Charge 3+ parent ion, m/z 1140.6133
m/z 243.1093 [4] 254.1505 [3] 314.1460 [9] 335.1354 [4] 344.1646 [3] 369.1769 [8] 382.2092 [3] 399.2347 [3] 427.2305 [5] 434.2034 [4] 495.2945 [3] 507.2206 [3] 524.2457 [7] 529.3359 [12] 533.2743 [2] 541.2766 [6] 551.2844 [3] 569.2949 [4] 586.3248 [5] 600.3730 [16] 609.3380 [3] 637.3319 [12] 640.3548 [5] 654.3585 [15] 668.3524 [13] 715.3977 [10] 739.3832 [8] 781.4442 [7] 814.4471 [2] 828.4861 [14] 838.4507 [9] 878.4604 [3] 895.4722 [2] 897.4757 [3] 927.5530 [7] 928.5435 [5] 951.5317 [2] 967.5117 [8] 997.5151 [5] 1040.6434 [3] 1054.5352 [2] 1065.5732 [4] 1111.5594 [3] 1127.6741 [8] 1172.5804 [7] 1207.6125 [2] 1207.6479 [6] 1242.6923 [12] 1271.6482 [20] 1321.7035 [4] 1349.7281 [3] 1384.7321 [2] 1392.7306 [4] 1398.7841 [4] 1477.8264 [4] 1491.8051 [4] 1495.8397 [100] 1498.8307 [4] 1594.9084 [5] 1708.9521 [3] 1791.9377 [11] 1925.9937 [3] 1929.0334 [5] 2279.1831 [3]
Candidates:
- GGQAINLPM(+15.99)VGGPIAVGYNVPGVDSLVLDAPTLAK, 0.99
PTMs: oxidation on M9; Elemental formula: C153H251N39O47S; Explained intensity: 67%; Bonds covered: 23 of 34; From protein: Phosphate-binding protein (pstS1, A0ABY3Z5U7); Protein's organism: Streptomyces rimosus; Order taken from the database: G1-Q3, P8-V10, P13-I14, G17-Y18, G22-V23, P31-K35
Peak annotations: 243.1093 b3, 254.1505 internal VPG, 314.1460 b4, 335.1354 internal GYN, 344.1646 internal PM(+15.99)V, 369.1769 internal PGVD, 399.2347 a5, 427.2305 b5, 434.2034 internal VGYN, 524.2457 b6-NH3, 529.3359 y5, 541.2766 b6, 569.2949 internal PGVDSL, 600.3730 y6, 637.3319 b7-NH3, 654.3585 b7, 715.3977 y7, 828.4861 y8, 927.5530 y9, 997.5151 b10, 1040.6434 y10, 1054.5352 b11, 1111.5594 b12, 1127.6741 y11, 1242.6923 y12, 1321.7035 b14, 1392.7306 b15, 1398.7841 y14, 1477.8264 y15-H2O, 1491.8051 b16, 1495.8397 y15, 1594.9084 y16, 1708.9521 y17, 1929.0334 y19

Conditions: The sample was taken from Streptomyces rimosus subsp. rimosus. Sample details: material: cells. Cleavage enzyme: trypsin. The spectra were recorded on Q Exactive HF. Charge deconvolution was applied to those fragments whose charge was readable.